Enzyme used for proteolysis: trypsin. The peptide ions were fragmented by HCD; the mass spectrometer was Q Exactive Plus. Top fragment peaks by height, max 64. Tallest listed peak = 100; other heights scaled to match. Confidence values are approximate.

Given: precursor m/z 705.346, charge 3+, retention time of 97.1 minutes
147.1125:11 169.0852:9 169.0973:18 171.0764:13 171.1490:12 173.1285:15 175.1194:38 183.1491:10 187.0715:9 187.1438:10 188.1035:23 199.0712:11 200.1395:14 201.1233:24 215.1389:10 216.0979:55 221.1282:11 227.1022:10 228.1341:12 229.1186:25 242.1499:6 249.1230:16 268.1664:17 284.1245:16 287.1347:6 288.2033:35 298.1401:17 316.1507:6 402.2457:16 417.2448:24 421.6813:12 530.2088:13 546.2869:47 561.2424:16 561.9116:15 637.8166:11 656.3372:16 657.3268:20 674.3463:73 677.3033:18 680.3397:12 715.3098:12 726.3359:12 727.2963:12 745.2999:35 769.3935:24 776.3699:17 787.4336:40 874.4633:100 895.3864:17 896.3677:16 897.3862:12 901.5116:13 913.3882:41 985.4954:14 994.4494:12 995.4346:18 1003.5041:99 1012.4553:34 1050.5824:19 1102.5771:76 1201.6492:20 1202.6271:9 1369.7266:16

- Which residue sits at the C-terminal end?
  Arginine, i.e. R.

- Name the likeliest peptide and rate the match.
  {"NTAN[Deamidated]DIDPAVVESLQEELR": "95%"}

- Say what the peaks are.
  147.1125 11 unknown
169.0852 9 unknown
169.0973 18 PA internal
171.0764 13 unknown
171.1490 12 unknown
173.1285 15 SL-CO internal
175.1194 38 y1
183.1491 10 unknown
187.0715 9 AN[Deamidated] internal
187.1438 10 unknown
188.1035 23 a2
199.0712 11 b2-NH3
200.1395 14 unknown
201.1233 24 SL internal
215.1389 10 unknown
216.0979 55 b2
221.1282 11 unknown
227.1022 10 unknown
228.1341 12 unknown
229.1186 25 DI internal
242.1499 6 LQ internal
249.1230 16 unknown
268.1664 17 PAV internal
284.1245 16 DPA internal
287.1347 6 b3
288.2033 35 y2
298.1401 17 VES-H2O internal
316.1507 6 VES internal
402.2457 16 unknown
417.2448 24 y3
421.6813 12 unknown
530.2088 13 unknown
546.2869 47 y4
561.2424 16 unknown
561.9116 15 unknown
637.8166 11 unknown
656.3372 16 y5-H2O
657.3268 20 y5-NH3
674.3463 73 y5
677.3033 18 unknown
680.3397 12 unknown
715.3098 12 unknown
726.3359 12 unknown
727.2963 12 b7-H2O
745.2999 35 b7
769.3935 24 unknown
776.3699 17 unknown
787.4336 40 y6
874.4633 100 y7
895.3864 17 b9-H2O
896.3677 16 b9-NH3
897.3862 12 unknown
901.5116 13 unknown
913.3882 41 b9
985.4954 14 y8-H2O
994.4494 12 b10-H2O
995.4346 18 b10-NH3
1003.5041 99 y8
1012.4553 34 b10
1050.5824 19 unknown
1102.5771 76 y9
1201.6492 20 y10
1202.6271 9 unknown
1369.7266 16 y12

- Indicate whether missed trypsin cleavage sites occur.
  Missed cleavages: none.

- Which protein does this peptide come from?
  Axoneme-associated protein GASP-180 (GL50803_0061565, A0A644EY22, Giardia intestinalis), residues 1483 to 1501; it is shared, with other genes numbering 1.